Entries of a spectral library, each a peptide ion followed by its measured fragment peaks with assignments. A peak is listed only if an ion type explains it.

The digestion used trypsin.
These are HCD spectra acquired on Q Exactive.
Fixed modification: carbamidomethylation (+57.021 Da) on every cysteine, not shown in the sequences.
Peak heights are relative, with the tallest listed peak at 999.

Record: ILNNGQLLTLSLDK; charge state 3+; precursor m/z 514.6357
1) 129.1026[189] "y_1-18"
2) 130.0869[120] "y_1-17"
3) 147.1133[223] "y_1"
4) 173.1286[114] "int LS-28"
5) 183.1140[61] "int LS-18"
6) 187.1443[292] "int LT-28"
7) 197.1299[71] "int LT-18"
8) 199.1812[471] "a_2"
9) 201.1248[188] "int LS"
10) 215.1398[195] "int LT"
11) 227.1760[187] "b_2"
12) 228.1334[93] "int LN"
13) 229.0941[104] "int NN"
14) 229.1190[78] "int LD"
15) 244.1302[71] "y_2-18"
16) 262.1408[399] "y_2"
17) 284.1624[107] "int TLS-18"
18) 286.1149[90] "int NNG"
19) 300.1312[84] "int NGQ"
20) 302.1730[93] "int TLS"
21) 316.1510[89] "int SLD"
22) 341.2209[72] "b_3"
23) 375.2249[222] "y_3"
24) 414.1755[59] "int NNGQ"
25) 462.2584[614] "y_4"
26) 495.2619[74] "b_5-17"
27) 512.2844[116] "b_5"
28) 575.3424[341] "y_5"
29) 623.3166[260] "b_6-17"
30) 640.3420[262] "b_6"
31) 676.3895[999] "y_6"
32) 736.4016[141] "b_7-17"
33) 753.4320[106] "b_7"
34) 771.4630[99] "y_7-18"
35) 789.4744[348] "y_7"
36) 884.5444[73] "y_8-18"
37) 902.5635[155] "y_8"
Certainty: almost certain, 99%

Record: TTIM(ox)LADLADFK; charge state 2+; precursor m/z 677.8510
1) 120.0812[661] "F immonium"
2) 129.1026[447] "y_1-18"
3) 130.0867[520] "y_1-17"
4) 147.1133[422] "y_1"
5) 175.1066[331] "a_2"
6) 185.0926[542] "b_2-18"
7) 203.1025[682] "b_2"
8) 294.1817[999] "y_2"
9) 298.1764[565] "b_3-18"
10) 332.1626[357] "int M(ox)LA"
11) 409.2144[362] "y_3"
12) 480.2486[256] "y_4"
13) 520.2598[600] "y_9(2+)"
14) 593.3381[345] "y_5"
15) 708.3556[378] "y_6"
16) 779.3967[757] "y_7"
17) 892.4793[850] "y_8"
18) 975.5222[486] "y_9-64"
19) 1039.5153[643] "y_9"
Certainty: almost certain, 99%

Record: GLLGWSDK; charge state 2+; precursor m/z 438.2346
1) 84.0808[208] "K-17 immonium"
2) 86.0964[999] "L/I immonium"
3) 101.1075[27] "K immonium"
4) 129.1022[278] "y_1-18"
5) 130.0865[206] "y_1-17"
6) 143.1180[875] "a_2"
7) 147.1128[259] "y_1"
8) 159.0917[51] "W immonium"
9) 171.1128[264] "b_2"
10) 216.1145[23] "int GW-28"
11) 244.1080[51] "int GW"
12) 262.1410[77] "y_2"
13) 284.1976[21] "b_3"
14) 349.1720[155] "y_3"
15) 535.2540[71] "y_4"
16) 592.2709[223] "y_5"
17) 705.3561[135] "y_6"
Certainty: almost certain, 99%

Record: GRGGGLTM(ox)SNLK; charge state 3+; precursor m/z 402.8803
1) 84.0807[387] "K-17 immonium"
2) 86.0964[999] "L/I immonium"
3) 87.0553[71] "N immonium"
4) 129.1022[457] "y_1-18"
5) 130.0863[215] "y_1-17"
6) 147.1126[354] "y_1"
7) 197.1023[76] "b_2-17"
8) 260.1961[98] "y_2"
9) 300.1669[55] "b_7(2+)"
10) 323.1815[73] "y_6-64(2+)"
11) 349.1178[74] "int M(ox)SN"
12) 355.1807[86] "y_6(2+)"
13) 357.1986[133] "a_5"
14) 374.2409[53] "y_3"
15) 385.1941[582] "b_5"
16) 396.8760[118] "precursor-18(3+)"
17) 443.2604[71] "y_4-18"
18) 461.2714[556] "y_4"
19) 470.2828[619] "a_6"
20) 498.2780[728] "b_6"
21) 544.3087[223] "y_5-64"
22) 581.3163[192] "b_7-18"
23) 599.3257[88] "b_7"
24) 608.3066[363] "y_5"
25) 645.3577[159] "y_6-64"
26) 709.3533[168] "y_6"
Certainty: almost certain, 99%

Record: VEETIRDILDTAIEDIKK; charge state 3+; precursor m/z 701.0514
1) 147.1127[137] "y_1"
2) 201.1235[999] "a_2"
3) 217.0820[78] "int DT"
4) 229.1181[877] "b_2"
5) 242.1856[97] "int IK"
6) 275.2070[376] "y_2"
7) 358.1607[335] "b_3"
8) 373.2230[80] "y_6(2+)"
9) 388.2923[278] "y_3"
10) 401.2026[102] "int LDTA"
11) 408.7473[80] "y_7(2+)"
12) 429.1969[104] "int AIED"
13) 459.2669[126] "y_8(2+)"
14) 503.3180[232] "y_4"
15) 632.3608[416] "y_5"
16) 643.3309[90] "b_11(2+)"
17) 727.4348[76] "y_6-18"
18) 728.3918[146] "b_6"
19) 745.4470[659] "y_6"
20) 813.4604[77] "y_14-17(2+)"
21) 816.4836[400] "y_7"
22) 843.4196[438] "b_7"
23) 857.4360[89] "b_15(2+)"
24) 872.4973[249] "y_15(2+)"
25) 917.5270[318] "y_8"
26) 928.0073[90] "y_16-18(2+)"
27) 928.5106[298] "y_16-17(2+)"
28) 937.0196[726] "y_16(2+)"
29) 938.5063[153] "b_8-18"
30) 956.5068[878] "b_8"
31) 969.5170[92] "b_17-17(2+)"
32) 992.5328[173] "y_17-18(2+)"
33) 1001.5401[368] "y_17(2+)"
34) 1032.5544[493] "y_9"
35) 1069.5919[232] "b_9"
36) 1128.6007[79] "y_10-17"
37) 1145.6482[196] "y_10"
38) 1184.6248[304] "b_10"
39) 1285.6819[90] "b_11"
40) 1356.6981[191] "b_12"
41) 1598.8409[117] "b_14"
Certainty: almost certain, 99%

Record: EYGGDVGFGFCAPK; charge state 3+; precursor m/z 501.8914
1) 115.0507[27] "int GG"
2) 120.0812[999] "F immonium"
3) 129.1027[58] "y_1-18"
4) 130.0865[26] "y_1-17"
5) 133.0435[38] "C(cam) immonium"
6) 136.0761[130] "Y immonium"
7) 147.1134[65] "y_1"
8) 169.0982[16] "int AP"
9) 177.1027[142] "int GF-28"
10) 204.0829[12] "int CA-28"
11) 205.0980[70] "int GF"
12) 226.1554[53] "y_2-18"
13) 230.0779[154] "int GGD"
14) 232.0761[15] "int CA"
15) 244.1662[289] "y_2"
16) 265.1195[61] "a_2"
17) 275.1024[59] "b_2-18"
18) 293.1145[15] "b_2"
19) 315.2038[100] "y_3"
20) 329.1439[17] "int GGDV"
21) 332.1247[50] "b_3-18"
22) 365.1274[47] "int GFC"
23) 389.1469[39] "b_4-18"
24) 393.1416[37] "int YGGD"
25) 436.1641[19] "int GFCA"
26) 475.2352[100] "y_4"
27) 504.1733[113] "b_5-18"
28) 522.1819[27] "b_5"
29) 603.2453[12] "b_6-18"
30) 622.3075[78] "y_5"
31) 660.2652[33] "b_7-18"
32) 678.2747[22] "b_7"
33) 679.3257[320] "y_6"
34) 826.3923[46] "y_7"
35) 883.4125[65] "y_8"
Certainty: almost certain, 99%